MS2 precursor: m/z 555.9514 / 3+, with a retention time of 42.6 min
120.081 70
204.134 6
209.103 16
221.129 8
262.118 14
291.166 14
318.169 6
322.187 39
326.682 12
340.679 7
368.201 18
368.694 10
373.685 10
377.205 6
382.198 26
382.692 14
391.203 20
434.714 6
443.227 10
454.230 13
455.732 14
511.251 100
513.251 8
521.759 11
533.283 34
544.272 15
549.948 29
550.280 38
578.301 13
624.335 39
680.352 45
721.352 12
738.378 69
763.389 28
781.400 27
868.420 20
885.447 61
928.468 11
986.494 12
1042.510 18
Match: AHIPNFTFNLGYSGK - confident
Chemical formula: C78H112N20O21
Theoretical neutral mass: 1664.8311 Da
Precursor error: +0.8 ppm
Cleavages seen: 11 of 14
Order taken from the database: A1-H2, P4-N5, G14-K15
Fragment annotation: y_2 204.13, y_3 291.17, y_4 454.23, y_5 511.25, y_6 624.34, y_7 738.38, y_8 885.45, y_8^2 443.23, y_9 986.49, b_2 209.10, b_3 322.19, b_5 533.28, b_6 680.35, b_6^2 340.68, b_7 781.40, b_7^2 391.20, b_8 928.47, b_9 1042.51, b_9^2 521.76, b_10^2 578.30, y_7-17 721.35, y_8-17 868.42, y_8-17^2 434.71, b_7-18 763.39, b_7-18^2 382.20, b_7-17^2 382.69, b_8-18^2 455.73, b_9-17^2 513.25, p-18^3 549.95, p-17^3 550.28, NF internal 262.12, Imm-F 120.08

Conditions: Experimental condition: run type: standard. Fragmentation | HCD. The peptides are synthetic standards.